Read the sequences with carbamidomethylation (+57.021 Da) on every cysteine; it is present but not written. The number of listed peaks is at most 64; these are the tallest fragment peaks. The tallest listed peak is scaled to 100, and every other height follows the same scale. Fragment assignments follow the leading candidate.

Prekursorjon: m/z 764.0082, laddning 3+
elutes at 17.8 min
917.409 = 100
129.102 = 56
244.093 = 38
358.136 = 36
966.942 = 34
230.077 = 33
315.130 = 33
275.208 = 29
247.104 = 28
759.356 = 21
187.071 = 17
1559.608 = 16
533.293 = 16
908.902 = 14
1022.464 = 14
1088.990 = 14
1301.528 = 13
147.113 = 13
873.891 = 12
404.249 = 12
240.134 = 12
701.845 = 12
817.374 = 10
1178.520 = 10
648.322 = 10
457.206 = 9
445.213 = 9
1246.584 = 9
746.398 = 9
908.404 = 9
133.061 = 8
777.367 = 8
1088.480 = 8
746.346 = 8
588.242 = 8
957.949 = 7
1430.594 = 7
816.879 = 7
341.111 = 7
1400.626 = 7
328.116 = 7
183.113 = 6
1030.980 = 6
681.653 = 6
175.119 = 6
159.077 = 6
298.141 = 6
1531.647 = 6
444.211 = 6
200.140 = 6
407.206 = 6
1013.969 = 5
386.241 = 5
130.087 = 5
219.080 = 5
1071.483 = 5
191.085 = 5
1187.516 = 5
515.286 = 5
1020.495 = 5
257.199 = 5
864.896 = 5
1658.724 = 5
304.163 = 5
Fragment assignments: y1-H2O at 129.102, y1-NH3 at 130.087, y1 at 147.113, internal-EG-CO at 159.077, internal-EG at 187.071, b2 at 230.077, internal-DQ at 244.093, y2-H2O at 257.199, y2 at 275.208, b3-NH3 at 341.111, b3 at 358.136, y3-H2O at 386.241, y3 at 404.249, b4 at 457.206, y4-H2O at 515.286, y4 at 533.293, y5 at 648.322, y12++ at 701.845, y13++ at 759.356, y6 at 777.367, y14++ at 816.879, y14++ M+1 at 817.374, y15-H2O++ at 864.896, y15++ at 873.891, y16-H2O++ at 908.404, y16-NH3++ at 908.902, y16++ at 917.409, y17-H2O++ at 957.949, y17++ at 966.942, y9 at 1020.495, y18-NH3++ at 1022.464, y18++ at 1030.980, y19++ at 1088.480, y19++ M+1 at 1088.990, y11 at 1246.584
Peptide: (carb)-ADQVSNDDRPEGSVEDEEKK, probability 0.99
Modified residues: carbamylation on the N-terminus | Formula: C90H144N28O42 | Monoisotopic mass: 2288.9993 Da | Intensity explained: 70% | Backbone bonds with an ion: 16 of 19 | Observed mass: 2289.003 Da | Residues the ladder does not order: P10-E11, G12-V14

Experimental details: The sample comes from Homo sapiens. Experimental condition: clinical group: histologically normal; time: adult; material: monocytes; extract: basic reversed-phase peptide fractionation; method: basic reversed-phase fractionation, LTQ Orbitrap Elite; fraction: 17. Fragmentation technique: HCD.